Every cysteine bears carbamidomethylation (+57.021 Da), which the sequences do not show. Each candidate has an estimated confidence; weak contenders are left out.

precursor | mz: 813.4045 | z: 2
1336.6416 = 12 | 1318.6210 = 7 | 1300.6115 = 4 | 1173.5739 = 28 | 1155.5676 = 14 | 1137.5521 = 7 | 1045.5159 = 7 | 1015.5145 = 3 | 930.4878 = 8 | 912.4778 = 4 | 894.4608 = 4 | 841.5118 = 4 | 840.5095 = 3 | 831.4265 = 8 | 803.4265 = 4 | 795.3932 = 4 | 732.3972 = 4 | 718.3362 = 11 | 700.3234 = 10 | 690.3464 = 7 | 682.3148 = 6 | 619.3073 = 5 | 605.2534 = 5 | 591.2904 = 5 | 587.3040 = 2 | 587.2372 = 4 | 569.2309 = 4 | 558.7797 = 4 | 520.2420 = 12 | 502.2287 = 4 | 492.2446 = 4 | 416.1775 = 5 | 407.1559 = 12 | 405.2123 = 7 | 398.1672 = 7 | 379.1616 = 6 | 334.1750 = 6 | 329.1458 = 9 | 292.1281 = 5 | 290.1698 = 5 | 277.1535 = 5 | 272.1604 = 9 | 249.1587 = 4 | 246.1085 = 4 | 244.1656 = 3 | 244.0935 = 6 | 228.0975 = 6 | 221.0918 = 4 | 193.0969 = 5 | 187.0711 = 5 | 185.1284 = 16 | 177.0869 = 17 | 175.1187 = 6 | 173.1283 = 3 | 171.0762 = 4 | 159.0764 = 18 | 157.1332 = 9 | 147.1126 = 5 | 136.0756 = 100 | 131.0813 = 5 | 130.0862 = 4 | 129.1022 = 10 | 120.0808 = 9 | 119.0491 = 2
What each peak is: {"immonium Y": 136.0756, "b(14)": 1173.5739, "b(2)": 159.0764, "y(2)": 177.0869, "int(LA)": 185.1284, "b(14)-H2O": 1155.5676, "int(DAGY)": 407.1559, "b(15)": 1336.6416, "b(9)": 718.3362, "b(9)-H2O": 700.3234, "b(4)-H2O": 329.1458, "int(LA-CO)": 157.1332, "y(3)-H2O": 272.1604, "b(11)": 930.4878, "b(10)": 831.4265, "int(AGYL)": 405.2123, "b(12)": 1045.5159, "b(15)-H2O": 1318.6210, "a(9)": 690.3464, "int(DAG)": 244.0935, "b(3)-H2O": 228.0975, "int(GYL)": 334.1750, "int(GY-CO)": 193.0969, "int(YL)": 277.1535, "a(2)": 131.0813, "y(3)": 290.1698, "int(AGY)": 292.1281, "b(5)-H2O": 416.1775, "int(DA)": 187.0711, "b(8)": 605.2534, "b(8)-H2O": 587.2372, "y(8)": 795.3932, "b(11)-H2O": 912.4778, "int(YL-CO)": 249.1587, "b(3)": 246.1085, "int(GY)": 221.0918, "y(5)-H2O": 492.2446, "a(10)": 803.4265}
Assignment: SASTSGGGILVDAGYLAS [99%]
Modified residues: none; Molecular formula: C69H112N18O27; Theoretical neutral mass: 1624.7944 Da; Explained intensity: 75%; Bond coverage: 10 of 17; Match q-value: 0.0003; Protein: Carbonyl reductase [NADPH] 2 (Cbr2, P08074); Protein positions: 227-244; Organism: Mus musculus; Order taken from the database: S1-A2, T4-G8, A13-G14, A17-S18

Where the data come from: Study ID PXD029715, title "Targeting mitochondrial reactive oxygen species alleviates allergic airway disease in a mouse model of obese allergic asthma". Species in the dataset: Bos taurus and Mus musculus. The sample: material: lung tissue; extract: DCP-Bio1 pull-down of cysteine-sulfenylated proteins. The peptides result from digestion with trypsin. Acquisition was done on Q Exactive Plus.